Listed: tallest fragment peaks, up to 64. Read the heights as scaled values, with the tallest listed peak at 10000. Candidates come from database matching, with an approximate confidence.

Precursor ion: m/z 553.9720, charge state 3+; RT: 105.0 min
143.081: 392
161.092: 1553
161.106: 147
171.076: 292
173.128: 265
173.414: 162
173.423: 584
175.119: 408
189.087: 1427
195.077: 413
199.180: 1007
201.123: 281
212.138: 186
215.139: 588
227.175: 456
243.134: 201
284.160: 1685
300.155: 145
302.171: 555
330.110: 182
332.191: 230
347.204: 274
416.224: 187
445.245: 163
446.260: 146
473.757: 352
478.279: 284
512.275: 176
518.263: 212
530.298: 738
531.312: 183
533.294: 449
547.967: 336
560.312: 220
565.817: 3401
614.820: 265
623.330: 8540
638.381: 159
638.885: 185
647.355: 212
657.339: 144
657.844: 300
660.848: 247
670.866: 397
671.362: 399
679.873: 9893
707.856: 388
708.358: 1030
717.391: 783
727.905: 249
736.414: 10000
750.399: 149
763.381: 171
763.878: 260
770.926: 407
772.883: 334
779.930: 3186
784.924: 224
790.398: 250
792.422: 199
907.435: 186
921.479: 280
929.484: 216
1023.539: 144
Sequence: TSLLDAIRETNVTAR - 99%
Calculated mass: 1658.8951 Da | Mass error: -0.6 ppm | Residues the ladder does not order: E9-T10, N11-V12, T13-A14
Peaks accounted for:
143.081: 392 n/a
161.092: 1553 a2
161.106: 147 n/a
171.076: 292 b2-H2O
173.128: 265 int SL-CO
173.414: 162 n/a
173.423: 584 n/a
175.119: 408 y1
189.087: 1427 b2
195.077: 413 n/a
199.180: 1007 int LL-CO
201.123: 281 int SL
212.138: 186 n/a
215.139: 588 n/a
227.175: 456 int LL
243.134: 201 n/a
284.160: 1685 b3-H2O
300.155: 145 int LDA
302.171: 555 b3
330.110: 182 n/a
332.191: 230 n/a
347.204: 274 y3
416.224: 187 n/a
445.245: 163 n/a
446.260: 146 n/a
473.757: 352 y8^2
478.279: 284 n/a
512.275: 176 b5-H2O
518.263: 212 n/a
530.298: 738 y9^2
531.312: 183 n/a
533.294: 449 n/a
547.967: 336 precursor-H2O^3
560.312: 220 y5
565.817: 3401 y10^2
614.820: 265 y11-NH3^2
623.330: 8540 y11^2
638.381: 159 n/a
638.885: 185 n/a
647.355: 212 n/a
657.339: 144 n/a
657.844: 300 n/a
660.848: 247 n/a
670.866: 397 y12-H2O^2
671.362: 399 y12-NH3^2
679.873: 9893 y12^2
707.856: 388 n/a
708.358: 1030 n/a
717.391: 783 n/a
727.905: 249 y13-NH3^2
736.414: 10000 y13^2
750.399: 149 n/a
763.381: 171 n/a
763.878: 260 n/a
770.926: 407 y14-H2O^2
772.883: 334 n/a
779.930: 3186 y14^2
784.924: 224 n/a
790.398: 250 y7
792.422: 199 n/a
907.435: 186 n/a
921.479: 280 n/a
929.484: 216 y8-NH3
1023.539: 144 n/a

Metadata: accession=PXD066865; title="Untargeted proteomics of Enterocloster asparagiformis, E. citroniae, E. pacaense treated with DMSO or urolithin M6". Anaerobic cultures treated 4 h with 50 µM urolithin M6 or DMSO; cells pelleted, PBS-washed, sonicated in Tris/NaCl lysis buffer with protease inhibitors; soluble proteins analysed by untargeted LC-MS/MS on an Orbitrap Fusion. Recorded for this sample: material: cell lysate; treatment: vehicle (DMSO); time: 4 h. Protease: trypsin. Spectrometer: Orbitrap Fusion.